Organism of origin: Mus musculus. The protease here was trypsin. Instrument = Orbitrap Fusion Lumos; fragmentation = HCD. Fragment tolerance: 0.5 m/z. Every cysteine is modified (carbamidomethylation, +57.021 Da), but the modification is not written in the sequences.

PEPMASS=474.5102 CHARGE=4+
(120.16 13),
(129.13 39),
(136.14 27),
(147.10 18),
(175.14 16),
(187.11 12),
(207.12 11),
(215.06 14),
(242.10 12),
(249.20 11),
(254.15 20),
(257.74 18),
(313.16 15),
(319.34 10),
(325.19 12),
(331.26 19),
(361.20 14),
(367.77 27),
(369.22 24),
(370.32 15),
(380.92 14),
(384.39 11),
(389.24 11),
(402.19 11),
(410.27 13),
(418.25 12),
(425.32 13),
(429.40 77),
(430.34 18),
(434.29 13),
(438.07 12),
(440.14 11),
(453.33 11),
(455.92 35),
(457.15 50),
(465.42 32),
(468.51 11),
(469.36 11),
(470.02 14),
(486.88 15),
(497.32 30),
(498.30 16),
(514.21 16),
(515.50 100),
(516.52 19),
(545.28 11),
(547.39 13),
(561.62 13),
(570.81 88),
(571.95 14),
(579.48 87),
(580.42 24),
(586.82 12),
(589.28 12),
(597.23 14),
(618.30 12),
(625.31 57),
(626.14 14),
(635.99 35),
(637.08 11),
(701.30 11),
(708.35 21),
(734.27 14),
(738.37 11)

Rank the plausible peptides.
RPDQQLQGDGKLIDRR (0.99)

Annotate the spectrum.
175.14: y1
331.26: y2
429.40: y7 2+
486.88: y8 2+
515.50: y9 2+
579.48: y10 2+
635.99: y11 2+
254.15: b2
369.22: b3
497.32: b4
249.20: b4 2+
625.31: b5
738.37: b6
129.13: a1
313.16: b5 2+ or y2-H2O
626.14: b5 isotope